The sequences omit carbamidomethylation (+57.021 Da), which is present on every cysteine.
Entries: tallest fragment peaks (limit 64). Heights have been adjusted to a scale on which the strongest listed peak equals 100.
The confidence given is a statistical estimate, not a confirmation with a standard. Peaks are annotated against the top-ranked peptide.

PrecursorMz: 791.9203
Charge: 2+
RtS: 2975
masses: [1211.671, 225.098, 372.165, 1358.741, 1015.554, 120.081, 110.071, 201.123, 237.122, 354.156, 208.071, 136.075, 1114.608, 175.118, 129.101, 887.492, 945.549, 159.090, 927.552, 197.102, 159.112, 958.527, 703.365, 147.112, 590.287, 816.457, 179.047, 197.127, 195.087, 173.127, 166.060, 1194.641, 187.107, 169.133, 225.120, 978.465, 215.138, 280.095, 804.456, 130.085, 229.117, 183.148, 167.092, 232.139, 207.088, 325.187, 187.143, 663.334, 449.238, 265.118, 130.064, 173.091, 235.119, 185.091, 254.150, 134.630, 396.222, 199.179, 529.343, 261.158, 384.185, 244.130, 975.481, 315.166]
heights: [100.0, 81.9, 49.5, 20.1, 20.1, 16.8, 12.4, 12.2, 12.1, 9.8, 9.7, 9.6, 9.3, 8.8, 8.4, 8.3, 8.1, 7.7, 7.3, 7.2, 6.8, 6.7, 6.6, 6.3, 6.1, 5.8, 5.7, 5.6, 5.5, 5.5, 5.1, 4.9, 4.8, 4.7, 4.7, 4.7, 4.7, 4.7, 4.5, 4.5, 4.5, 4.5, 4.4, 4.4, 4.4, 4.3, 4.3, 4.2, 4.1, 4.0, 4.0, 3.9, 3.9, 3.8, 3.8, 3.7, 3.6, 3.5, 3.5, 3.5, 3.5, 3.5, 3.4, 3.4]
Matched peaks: y1 +R at 175.118, y2 +G at 232.139, y5 +TQE at 590.287, y6 +L at 703.365, y7 +L at 816.457, y8 +A at 887.492, y9 +A at 958.527, y10 +G at 1015.554, y11 +V at 1114.608, y12 +P at 1211.671, y13 +F at 1358.741, b2 +SH at 225.098, b3 +F at 372.165, y12-NH3 at 1194.641, b2-H2O at 207.088, b3-H2O at 354.156, a2 at 197.102, PV-CO internal at 169.133, LT-CO internal at 187.143, PV internal at 197.127, LT internal at 215.138, PVG internal at 254.150, PVGA internal at 325.187, PVGAA internal at 396.222, Imm-H at 110.071, Imm-F at 120.081
Peptide matches:
- SHFPVGAALLTQEGR (very strong, 99%)
Formula: C70H111N21O21
Explained intensity: 67%
Source protein: Cytidine deaminase (CDA, P32320)
Position in protein: 34-48
Taxon: Homo sapiens
Neutral mass: 1581.826 Da

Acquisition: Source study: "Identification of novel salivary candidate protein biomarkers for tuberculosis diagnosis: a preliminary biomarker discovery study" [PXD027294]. The specimen is from Homo sapiens. Recorded for this sample: material: saliva. Protease used: trypsin. Fragmentation by HCD; spectra measured on Q Exactive.